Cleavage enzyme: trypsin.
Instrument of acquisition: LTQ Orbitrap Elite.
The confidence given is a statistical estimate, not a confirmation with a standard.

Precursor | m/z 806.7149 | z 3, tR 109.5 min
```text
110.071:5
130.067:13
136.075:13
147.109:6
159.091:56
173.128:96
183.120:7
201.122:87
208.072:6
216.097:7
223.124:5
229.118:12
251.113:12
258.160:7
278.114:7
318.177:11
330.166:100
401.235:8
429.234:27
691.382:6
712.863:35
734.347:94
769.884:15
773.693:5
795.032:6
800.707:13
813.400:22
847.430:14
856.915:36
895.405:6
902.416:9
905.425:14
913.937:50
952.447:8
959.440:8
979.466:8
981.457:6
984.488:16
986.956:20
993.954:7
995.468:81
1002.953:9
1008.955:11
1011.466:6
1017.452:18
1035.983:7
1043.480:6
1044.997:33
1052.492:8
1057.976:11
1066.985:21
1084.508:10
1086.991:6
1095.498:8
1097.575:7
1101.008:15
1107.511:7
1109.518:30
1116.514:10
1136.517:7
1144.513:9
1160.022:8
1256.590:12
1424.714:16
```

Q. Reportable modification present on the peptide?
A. No, nothing to report.

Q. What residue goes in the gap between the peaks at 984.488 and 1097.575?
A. gap=113.087; residue=leucine or isoleucine (L/I); residue mass=113.084

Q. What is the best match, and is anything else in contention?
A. SIEVYNSSNPTEIHIPGFDNGK
Estimated probability: 90%
Not ruled out: none close

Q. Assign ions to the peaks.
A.
318.177: y3 +NGK
734.347: y7
847.430: y8 +I
984.488: y9 +H
1097.575: y10 +I
1424.714: y13 +PTE
712.863: y13(2+)
769.884: y14(2+) +N
813.400: y15(2+) +S
856.915: y16(2+) +S
913.937: y17(2+) +N
995.468: y18(2+) +Y
1044.997: y19(2+) +V
1109.518: y20(2+) +E
201.122: b2 +SI
330.166: b3 +E
429.234: b4 +V
905.425: y17-17(2+)
986.956: y18-17(2+)
1101.008: y20-17(2+)
173.128: a2
229.118: int. EV
278.114: int. YN
691.382: int. PTEIHI
110.071: imm. H
136.075: imm. Y

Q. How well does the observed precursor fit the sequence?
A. Theoretical m/z 806.7239; mass error -11.2 ppm.

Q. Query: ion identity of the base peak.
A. At m/z 330.166 the ion is b3, which denotes the first 3 residues (SIE), charge 1+.